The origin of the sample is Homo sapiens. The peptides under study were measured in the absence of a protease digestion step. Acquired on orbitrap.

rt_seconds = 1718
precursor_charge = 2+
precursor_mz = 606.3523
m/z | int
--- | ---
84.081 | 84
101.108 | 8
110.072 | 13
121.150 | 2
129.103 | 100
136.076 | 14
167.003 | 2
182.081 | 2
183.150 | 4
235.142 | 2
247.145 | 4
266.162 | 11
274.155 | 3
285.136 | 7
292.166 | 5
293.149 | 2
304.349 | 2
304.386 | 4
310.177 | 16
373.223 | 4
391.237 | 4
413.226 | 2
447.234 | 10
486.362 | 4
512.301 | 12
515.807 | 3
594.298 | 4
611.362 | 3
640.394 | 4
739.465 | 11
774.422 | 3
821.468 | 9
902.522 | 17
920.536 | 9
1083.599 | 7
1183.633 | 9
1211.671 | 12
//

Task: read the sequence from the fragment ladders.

The precursor at m/z 606.3523 with charge 2+ has a neutral mass of 1210.690 Da.

y ladder as read from the C-terminus, with water plus a proton (19.018) as the base:
y1 182.081: +163.063 = Y
y2 310.177: +128.096 = K
y3 447.234: +137.057 = H
y4 594.298: +147.064 = F
y6 821.468: +227.170 = a gap that could be K + V
y7 920.536: +99.068 = V
y8 1083.599: +163.063 = Y
Difference between MH+ and the last y ion: 128.10 = K

From a start of one proton (1.007), the b ions read from the N-terminal end:
b2 292.166: +291.159 = a gap that could be K + Y
b3 391.237: +99.071 = V
b ion 902.522: +511.285 = a gap of unknown composition
From the end of the b ladder to the whole peptide (MH+, less water): 291.16 = a gap that could be K + Y

That gives KYV<227.170>FHKY; these steps do not settle the rest.

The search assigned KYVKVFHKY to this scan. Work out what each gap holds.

227.170 Da is KV, whose residues add up to 227.163.
Peptide mass: 1210.686 Da (calculated).

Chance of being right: 99%
Interpreted peaks:
- 182.081: y1
- 310.177: y2
- 447.234: y3
- 594.298: y4
- 821.468: y6
- 920.536: y7
- 1083.599: y8
- 292.166: b2
- 391.237: b3
- 902.522: b7
- 515.807: b8(2+)
- 293.149: y2-17
- 274.155: b2-18
- 373.223: b3-18
- 101.108: a1
- 512.301: internal KVFH
- 84.081: Imm-K-17
- 110.072: Imm-H
- 136.076: Imm-Y